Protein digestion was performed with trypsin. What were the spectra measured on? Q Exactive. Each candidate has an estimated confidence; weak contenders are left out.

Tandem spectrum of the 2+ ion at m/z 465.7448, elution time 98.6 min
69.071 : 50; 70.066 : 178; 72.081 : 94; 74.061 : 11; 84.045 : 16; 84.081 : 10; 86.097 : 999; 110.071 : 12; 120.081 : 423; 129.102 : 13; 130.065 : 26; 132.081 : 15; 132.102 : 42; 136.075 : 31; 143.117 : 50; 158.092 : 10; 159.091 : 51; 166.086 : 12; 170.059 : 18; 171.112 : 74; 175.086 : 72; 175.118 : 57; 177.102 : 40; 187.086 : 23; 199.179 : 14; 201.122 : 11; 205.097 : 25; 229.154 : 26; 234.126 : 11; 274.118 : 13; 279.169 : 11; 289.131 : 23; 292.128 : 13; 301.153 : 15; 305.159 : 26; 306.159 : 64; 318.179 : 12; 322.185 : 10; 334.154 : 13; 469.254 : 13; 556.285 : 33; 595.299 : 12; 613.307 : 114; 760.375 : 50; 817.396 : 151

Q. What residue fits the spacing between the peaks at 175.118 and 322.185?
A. gap=147.067; residue=phenylalanine (F); residue mass=147.068

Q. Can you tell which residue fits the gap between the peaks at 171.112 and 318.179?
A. For a gap of 147.067, the match is phenylalanine (F), with residue mass 147.068.

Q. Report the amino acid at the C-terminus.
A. R, that is, arginine.

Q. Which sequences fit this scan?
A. {"IGFGSFFR": "almost certain"}

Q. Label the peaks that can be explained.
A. 175.118 y1+ | 322.185 y2+ | 469.254 y3+ | 556.285 y4+ | 613.307 y5+ | 760.375 y6+ | 817.396 y7+ | 171.112 b2+ | 318.179 b3+ | 158.092 y1-NH3+ | 305.159 y2-NH3+ | 595.299 y5-H2O+ | 143.117 a2+ | 177.102 GF-CO internal | 205.097 GF internal | 274.118 FGS-H2O internal | 292.128 FGS internal | 86.097 immonium L/I | 120.081 immonium F

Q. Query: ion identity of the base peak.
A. Ion immonium L/I is the peak at m/z 86.097: the immonium ion of leucine or isoleucine.